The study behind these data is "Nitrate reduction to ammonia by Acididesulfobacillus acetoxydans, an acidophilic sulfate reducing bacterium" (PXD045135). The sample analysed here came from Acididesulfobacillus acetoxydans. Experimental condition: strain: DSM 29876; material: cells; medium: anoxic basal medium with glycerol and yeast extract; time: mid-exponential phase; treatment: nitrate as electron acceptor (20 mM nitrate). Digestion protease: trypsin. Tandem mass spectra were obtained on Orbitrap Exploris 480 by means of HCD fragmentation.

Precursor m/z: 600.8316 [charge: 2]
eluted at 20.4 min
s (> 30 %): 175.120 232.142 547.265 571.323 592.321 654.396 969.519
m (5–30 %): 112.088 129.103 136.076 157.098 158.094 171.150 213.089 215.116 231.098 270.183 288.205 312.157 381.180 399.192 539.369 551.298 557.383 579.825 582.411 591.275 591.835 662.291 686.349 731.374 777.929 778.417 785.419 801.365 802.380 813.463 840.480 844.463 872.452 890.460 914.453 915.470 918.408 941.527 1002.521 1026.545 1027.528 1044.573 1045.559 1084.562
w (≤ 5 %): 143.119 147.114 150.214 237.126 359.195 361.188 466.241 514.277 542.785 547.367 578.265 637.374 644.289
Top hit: VGIIRDWEGR
Confidence: 0.99
Other contenders: n/a
Chemical formula: C53H85N17O15
Theoretical neutral mass: 1199.6411 Da
Mass error: +6.3 ppm
Intensity explained: 67%
Backbone bonds with an ion: 8 of 9
Protein's organism: Acididesulfobacillus acetoxydans
Stretches of unproven order: I4-R5
Assignments:
mz,ion
175.120,y1
232.142,y2
361.188,y3
547.265,y4
662.291,y5
466.241,y7^2
1044.573,y8
551.298,y9^2
157.098,b2
270.183,b3
539.369,b5
654.396,b6
840.480,b7
969.519,b8
1026.545,b9
158.094,y1-NH3
215.116,y2-NH3
644.289,y5-H2O
801.365,y6-NH3
914.453,y7-NH3
1027.528,y8-NH3
514.277,y8-NH3^2
1084.562,y9-NH3
542.785,y9-NH3^2
637.374,b6-NH3
129.103,a2
941.527,a8
592.321,prec-NH3^2
112.088,immonium R-NH3
Probably co-isolated: ETVSVDPADLR, charge 2, m/z 601.31; its peaks: b2 231.098, y2 288.205, y5 571.323, y6 686.349, y7 785.419, y8 872.452